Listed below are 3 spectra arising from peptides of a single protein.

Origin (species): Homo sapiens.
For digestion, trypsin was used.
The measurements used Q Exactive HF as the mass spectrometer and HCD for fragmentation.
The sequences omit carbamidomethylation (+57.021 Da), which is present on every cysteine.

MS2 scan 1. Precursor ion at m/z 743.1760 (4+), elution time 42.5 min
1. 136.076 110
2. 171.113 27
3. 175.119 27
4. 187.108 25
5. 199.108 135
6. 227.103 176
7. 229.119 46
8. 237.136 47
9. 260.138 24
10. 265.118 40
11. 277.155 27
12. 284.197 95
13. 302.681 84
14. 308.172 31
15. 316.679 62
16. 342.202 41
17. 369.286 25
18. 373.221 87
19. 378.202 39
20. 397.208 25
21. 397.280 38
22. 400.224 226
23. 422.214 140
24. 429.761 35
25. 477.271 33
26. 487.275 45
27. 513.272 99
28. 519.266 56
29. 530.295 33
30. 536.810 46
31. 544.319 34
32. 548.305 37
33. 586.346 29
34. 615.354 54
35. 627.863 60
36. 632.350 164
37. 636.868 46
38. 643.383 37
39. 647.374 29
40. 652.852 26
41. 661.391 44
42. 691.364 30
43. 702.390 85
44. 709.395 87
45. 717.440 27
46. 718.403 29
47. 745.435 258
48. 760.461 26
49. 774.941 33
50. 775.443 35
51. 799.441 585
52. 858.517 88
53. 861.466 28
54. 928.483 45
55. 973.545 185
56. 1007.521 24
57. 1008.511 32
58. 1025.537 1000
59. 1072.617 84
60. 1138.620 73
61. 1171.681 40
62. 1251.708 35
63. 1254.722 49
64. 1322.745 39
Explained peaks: 175.12 is y1+ +R, 544.32 is y4+ +QQL, 615.35 is y5+ +A, 702.39 is y6+ +S, 799.44 is y7+ +P, 400.22 is y7++, 928.48 is y8+ +E, 1025.54 is y9+ +P, 513.27 is y9++, 1138.62 is y10+ +I, 1251.71 is y11+ +L, 1322.75 is y12+ +A, 237.14 is b2+ +VH, 308.17 is b3+ +A, 422.21 is b4+ +N, 519.27 is b5+ +P, 260.14 is b5++, 632.35 is b6+ +L, 316.68 is b6++, 745.44 is b7+ +L, 373.22 is b7++, 858.52 is b8+ +I, 429.76 is b8++, 973.55 is b9+ +D, 487.28 is b9++, 1072.62 is b10+ +V, 536.81 is b10++, 1171.68 is b11+ +V, 586.35 is b11++, 636.87 is b12++ +T, 718.40 is b13++ +Y, 774.94 is b14++ +L, 1007.52 is y9-H2O+, 1008.51 is y9-NH3+, 1254.72 is b12-H2O+, 627.86 is b12-H2O++, 709.40 is b13-H2O++, 717.44 is a7+, 171.11 is int(VA), 199.11 is int(PE-CO), 227.10 is int(PE), 229.12 is int(ID), 265.12 is int(TY), 277.16 is int(YL), 284.20 is int(LVA), 342.20 is int(LID), 378.20 is int(TYL), 397.28 is int(LVAL), 477.27 is int(VTYL), 136.08 is immonium Y, 775.44 is b14++ 13C
Shortlist:
1) VHANPLLIDVVTYLVALIPEPSAQQLR (high, 99%)

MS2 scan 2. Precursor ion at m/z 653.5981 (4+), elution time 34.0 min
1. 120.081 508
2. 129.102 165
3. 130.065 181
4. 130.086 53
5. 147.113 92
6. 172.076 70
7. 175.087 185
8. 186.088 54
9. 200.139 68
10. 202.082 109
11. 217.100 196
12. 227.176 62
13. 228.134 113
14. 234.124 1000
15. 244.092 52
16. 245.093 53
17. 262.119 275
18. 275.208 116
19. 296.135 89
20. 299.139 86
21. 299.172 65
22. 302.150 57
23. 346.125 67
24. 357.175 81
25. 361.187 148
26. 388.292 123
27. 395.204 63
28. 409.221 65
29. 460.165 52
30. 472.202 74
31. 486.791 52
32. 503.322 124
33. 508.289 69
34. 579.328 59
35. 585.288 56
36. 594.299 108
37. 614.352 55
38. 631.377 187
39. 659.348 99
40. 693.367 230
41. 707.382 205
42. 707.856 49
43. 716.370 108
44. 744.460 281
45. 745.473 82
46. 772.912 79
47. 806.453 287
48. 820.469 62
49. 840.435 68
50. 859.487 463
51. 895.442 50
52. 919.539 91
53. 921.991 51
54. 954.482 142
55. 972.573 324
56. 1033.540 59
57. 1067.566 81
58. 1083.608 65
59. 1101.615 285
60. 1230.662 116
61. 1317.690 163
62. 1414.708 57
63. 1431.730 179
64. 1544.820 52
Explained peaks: 147.11 is y1+ +K, 275.21 is y2+ +K, 388.29 is y3+ +L, 503.32 is y4+ +D, 631.38 is y5+ +Q, 744.46 is y6+ +I, 859.49 is y7+ +D, 972.57 is y8+ +L, 486.79 is y8++, 1101.62 is y9+ +E, 1230.66 is y10+ +E, 1317.69 is y11+ +S, 659.35 is y11++, 1431.73 is y12+ +N, 716.37 is y12++, 1544.82 is y13+ +L, 772.91 is y13++, 921.99 is y16++ +ANI, 262.12 is b2+ +NF, 361.19 is b3+ +V, 840.44 is b8+, 954.48 is b9+ +N, 1067.57 is b10+ +I, 129.10 is y1-H2O+, 130.09 is y1-NH3+, 614.35 is y5-NH3+, 1083.61 is y9-H2O+, 1414.71 is y12-NH3+, 707.86 is y12-NH3++, 245.09 is b2-NH3+, 234.12 is a2+, 186.09 is int(AN), 200.14 is int(NI-CO), 202.08 is int(NS), 227.18 is int(IL), 228.13 is int(NI), 244.09 is int(QD), 296.14 is int(ASH), 299.17 is int(IAN), 346.13 is int(SEE), 357.18 is int(DIQ), 395.20 is int(VASH), 409.22 is int(ASHI), 460.17 is int(NSEE), 472.20 is int(DIQD), 120.08 is immonium F
Shortlist:
1) NFVASHIANILNSEELDIQDLKK (high, 99%)

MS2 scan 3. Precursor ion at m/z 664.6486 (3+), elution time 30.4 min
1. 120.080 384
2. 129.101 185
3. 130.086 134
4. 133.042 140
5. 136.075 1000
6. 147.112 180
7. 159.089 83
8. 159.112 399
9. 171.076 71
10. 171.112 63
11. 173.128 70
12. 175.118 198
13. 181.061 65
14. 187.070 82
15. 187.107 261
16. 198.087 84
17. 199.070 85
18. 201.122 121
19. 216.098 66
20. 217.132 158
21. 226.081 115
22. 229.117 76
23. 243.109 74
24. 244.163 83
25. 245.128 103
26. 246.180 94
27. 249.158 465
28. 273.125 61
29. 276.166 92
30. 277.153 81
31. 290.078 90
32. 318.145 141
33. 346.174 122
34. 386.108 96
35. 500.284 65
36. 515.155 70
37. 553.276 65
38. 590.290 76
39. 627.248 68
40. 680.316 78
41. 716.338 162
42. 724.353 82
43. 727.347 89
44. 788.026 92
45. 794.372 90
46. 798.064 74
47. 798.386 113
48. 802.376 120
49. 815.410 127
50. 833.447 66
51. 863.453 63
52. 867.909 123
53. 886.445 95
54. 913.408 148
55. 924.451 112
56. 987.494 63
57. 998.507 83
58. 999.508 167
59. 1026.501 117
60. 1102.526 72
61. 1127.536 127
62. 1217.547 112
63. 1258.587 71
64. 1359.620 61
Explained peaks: 147.11 is y1+ +K, 245.13 is y5++, 590.29 is y6+ +T, 727.35 is y7+ +H, 798.39 is y8+ +A, 913.41 is y9+ +D, 1026.50 is y10+ +I, 1127.54 is y11+ +T, 1258.59 is y12+ +M, 1359.62 is y13+ +T, 680.32 is y13++, 802.38 is y15++ +PF, 187.11 is b2+ +SV, 318.15 is b3+ +M, 129.10 is y1-H2O+, 130.09 is y1-NH3+, 716.34 is b7-H2O+, 159.11 is a2+, 346.17 is int(PFT), 120.08 is immonium F
Shortlist:
1) SVMAPFTMTIDAHTNGNGK (high, 99%)

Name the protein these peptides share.
Apolipoprotein B-100 (APOB, P04114).